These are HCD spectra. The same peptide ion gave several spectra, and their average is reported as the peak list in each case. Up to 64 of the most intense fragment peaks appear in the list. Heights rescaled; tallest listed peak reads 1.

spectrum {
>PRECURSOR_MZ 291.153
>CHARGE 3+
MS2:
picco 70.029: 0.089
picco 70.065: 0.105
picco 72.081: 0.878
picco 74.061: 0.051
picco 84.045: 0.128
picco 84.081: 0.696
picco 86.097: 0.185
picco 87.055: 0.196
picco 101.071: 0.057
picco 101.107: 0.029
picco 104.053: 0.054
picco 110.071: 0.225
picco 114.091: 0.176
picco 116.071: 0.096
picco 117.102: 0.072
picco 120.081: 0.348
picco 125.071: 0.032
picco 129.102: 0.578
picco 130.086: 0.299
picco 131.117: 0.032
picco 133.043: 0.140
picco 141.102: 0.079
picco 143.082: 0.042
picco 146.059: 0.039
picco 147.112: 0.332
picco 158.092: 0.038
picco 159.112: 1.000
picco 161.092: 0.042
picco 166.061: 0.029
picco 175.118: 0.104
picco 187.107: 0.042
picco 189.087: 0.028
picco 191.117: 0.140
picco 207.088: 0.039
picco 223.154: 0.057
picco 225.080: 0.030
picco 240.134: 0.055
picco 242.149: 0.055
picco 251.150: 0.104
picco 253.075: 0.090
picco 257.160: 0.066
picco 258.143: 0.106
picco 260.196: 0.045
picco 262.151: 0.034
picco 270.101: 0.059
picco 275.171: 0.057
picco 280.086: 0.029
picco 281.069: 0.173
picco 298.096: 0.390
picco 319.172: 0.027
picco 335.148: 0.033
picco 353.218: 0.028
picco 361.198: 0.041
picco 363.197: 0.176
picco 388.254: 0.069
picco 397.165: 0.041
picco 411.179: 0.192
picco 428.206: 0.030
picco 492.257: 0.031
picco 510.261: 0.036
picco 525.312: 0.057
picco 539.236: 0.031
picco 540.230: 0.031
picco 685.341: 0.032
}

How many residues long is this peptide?
It contains 7 residues.

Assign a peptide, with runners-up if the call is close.
SVC[Carbamidomethyl]HLQK (0.99)

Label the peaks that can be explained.
y1 = 147.112, y1^2 = 74.061, y2 = 275.171, y3 = 388.254, y4 = 525.312, y5 = 685.341, b2 = 187.107, y1-H2O = 129.102, y1-NH3 = 130.086, y2-H2O = 257.160, y2-NH3 = 258.143, a2 = 159.112, int VC[Carbamidomethyl]H = 397.165, int C[Carbamidomethyl]HL = 411.179, int C[Carbamidomethyl]HLQ = 539.236, Imm-V = 72.081, Imm-Q-NH3 = 84.045, Imm-K-NH3 = 84.081, Imm-L/I = 86.097, Imm-Q = 101.071, Imm-K = 101.107, Imm-H = 110.071, Imm-C(cam) = 133.043

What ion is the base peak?
m/z 159.112, ion a2, the first 2 residues (SV), charge 1+, minus CO.

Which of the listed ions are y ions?
y1, y2, y3, y4 and y5.

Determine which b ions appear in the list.
b2.